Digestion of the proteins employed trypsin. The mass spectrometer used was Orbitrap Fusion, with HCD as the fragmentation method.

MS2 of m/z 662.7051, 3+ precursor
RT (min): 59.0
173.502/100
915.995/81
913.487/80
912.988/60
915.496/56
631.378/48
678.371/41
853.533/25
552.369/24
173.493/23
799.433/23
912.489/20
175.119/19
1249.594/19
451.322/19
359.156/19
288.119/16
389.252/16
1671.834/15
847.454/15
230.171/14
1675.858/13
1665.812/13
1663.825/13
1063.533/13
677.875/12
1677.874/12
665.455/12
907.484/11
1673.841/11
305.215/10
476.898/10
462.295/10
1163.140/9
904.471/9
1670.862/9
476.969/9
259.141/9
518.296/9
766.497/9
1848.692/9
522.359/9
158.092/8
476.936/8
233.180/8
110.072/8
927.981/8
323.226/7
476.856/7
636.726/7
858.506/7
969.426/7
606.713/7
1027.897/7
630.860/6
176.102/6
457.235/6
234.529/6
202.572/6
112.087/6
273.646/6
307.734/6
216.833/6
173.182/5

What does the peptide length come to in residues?
The peptide is 12 residues long.

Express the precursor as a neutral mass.
Evaluating 3 × (m/z − 1.00728) gives 1985.093 Da.

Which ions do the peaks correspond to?
112.087 [immonium R-NH3], 158.092 [y1-NH3], 175.119 [y1], 259.141 [y2-NH3], 305.215 [intact tag], 389.252 [y3], 462.295 [b3^2], 518.296 [y4], 631.378 [y5], 678.371 [b7^2], 799.433 [b9^2], 847.454 [y7], 1063.533 [y9], 1249.594 [y11]

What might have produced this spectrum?
[TMTpro]-K[TMTpro]GESQ[Deamidated]TDIEITR
Probability: 98%

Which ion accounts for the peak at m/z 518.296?
At m/z 518.296: y4, corresponding to the last 4 residues (EITR), charge 1+.